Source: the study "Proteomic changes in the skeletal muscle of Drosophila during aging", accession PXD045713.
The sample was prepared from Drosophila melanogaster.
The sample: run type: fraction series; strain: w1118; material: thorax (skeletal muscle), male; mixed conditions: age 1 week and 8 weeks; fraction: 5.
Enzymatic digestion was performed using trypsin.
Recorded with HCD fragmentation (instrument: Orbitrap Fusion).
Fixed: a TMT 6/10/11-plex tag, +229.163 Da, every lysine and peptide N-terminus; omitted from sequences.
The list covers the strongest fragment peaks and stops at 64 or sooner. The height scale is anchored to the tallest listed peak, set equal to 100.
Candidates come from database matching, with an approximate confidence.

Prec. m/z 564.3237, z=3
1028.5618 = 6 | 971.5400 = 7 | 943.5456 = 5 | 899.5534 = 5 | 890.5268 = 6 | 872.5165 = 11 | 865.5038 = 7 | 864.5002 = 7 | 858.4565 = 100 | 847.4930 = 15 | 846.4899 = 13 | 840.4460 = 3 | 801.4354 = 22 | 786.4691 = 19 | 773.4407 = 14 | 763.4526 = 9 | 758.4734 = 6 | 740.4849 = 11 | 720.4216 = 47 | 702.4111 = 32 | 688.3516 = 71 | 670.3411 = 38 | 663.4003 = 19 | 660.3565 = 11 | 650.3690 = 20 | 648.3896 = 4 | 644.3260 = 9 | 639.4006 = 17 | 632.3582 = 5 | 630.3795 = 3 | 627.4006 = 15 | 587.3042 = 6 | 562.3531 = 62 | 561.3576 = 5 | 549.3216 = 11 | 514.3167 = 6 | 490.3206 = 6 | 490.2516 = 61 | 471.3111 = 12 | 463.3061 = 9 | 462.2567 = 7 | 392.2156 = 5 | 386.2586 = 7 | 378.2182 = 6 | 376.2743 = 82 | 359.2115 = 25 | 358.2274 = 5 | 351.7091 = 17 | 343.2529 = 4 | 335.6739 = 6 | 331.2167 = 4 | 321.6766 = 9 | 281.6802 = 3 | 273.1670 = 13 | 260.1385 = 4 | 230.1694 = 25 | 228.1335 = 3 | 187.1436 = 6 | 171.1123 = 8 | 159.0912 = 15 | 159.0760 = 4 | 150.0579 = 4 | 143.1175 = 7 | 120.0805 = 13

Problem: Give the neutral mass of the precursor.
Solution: M = (m/z − 1.00728) × 3 = 1689.949 Da.

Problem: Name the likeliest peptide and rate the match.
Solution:
1. EMPTLGLGTWK | firm

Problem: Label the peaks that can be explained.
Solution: b(6) at 858.4565, y(1) at 376.2743, b(4) at 688.3516, y(2) at 562.3531, b(2) at 490.2516, y(4) at 720.4216, b(4)-H2O at 670.3411, y(4)-H2O at 702.4111, cleaved tag at 230.1694, b(1) at 359.2115, b(5) at 801.4354, y(3) at 663.4003, y(4)-H2O++ at 351.7091, imm(W) at 159.0912, a(5) at 773.4407, y(2)-NH3++ at 273.1670, a(4) at 660.3565, y(6)-H2O at 872.5165, internal LG at 171.1123, a(2) at 462.2567, internal LG-CO at 143.1175, b(7) at 971.5400, y(6) at 890.5268, b(8) at 1028.5618, b(3) at 587.3042, a(7) at 943.5456, internal GT at 159.0760, a(1) at 331.2167, b(6)-H2O at 840.4460, internal GLG at 228.1335, y(2)++ at 281.6802

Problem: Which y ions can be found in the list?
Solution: y1, y2, y3, y4 and y6.